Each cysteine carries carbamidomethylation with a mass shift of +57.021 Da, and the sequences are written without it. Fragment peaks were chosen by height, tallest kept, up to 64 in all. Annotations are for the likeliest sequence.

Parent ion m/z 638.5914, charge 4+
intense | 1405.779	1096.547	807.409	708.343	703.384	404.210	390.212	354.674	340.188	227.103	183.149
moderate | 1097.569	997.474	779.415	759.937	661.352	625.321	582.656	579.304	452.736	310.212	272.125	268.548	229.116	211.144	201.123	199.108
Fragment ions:
  199.11 y3++ +SYK
  625.32 y5 +VE
  997.47 y8 +EDK
  1096.55 y9 +V
  1405.78 y12 +PLV
  703.38 y12++
  759.94 y13++ +L
  579.30 b5
  708.34 b6 +E
  354.67 b6++
  807.41 b7 +V
  404.21 b7++
  452.74 b8++ +P
  779.42 a7
  183.15 int(LP-CO)
  201.12 int(VE-CO)
  211.14 int(LP)
  227.10 int(PE)
  229.12 int(VE)
  310.21 int(PLV)
  340.19 int(PEL)
Ranked matches:
1. GHRVEEVPELPLVVEDKVESYK	very likely
Modifications: none
Chemical formula: C114H183N29O37
Precursor mass error: +1.4 ppm
Intensity explained: 87%
Bonds covered: 10 of 21
Species: Rattus norvegicus
Precursor neutral mass: 2550.336 Da

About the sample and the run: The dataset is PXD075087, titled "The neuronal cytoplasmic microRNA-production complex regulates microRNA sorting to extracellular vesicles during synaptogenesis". Organism: Rattus norvegicus. Experimental condition: material: primary embryonic neurons; time: 7 days in vitro; treatment: TRBP antibody immunoprecipitation. The protease here was trypsin. Instrument: Q Exactive Plus.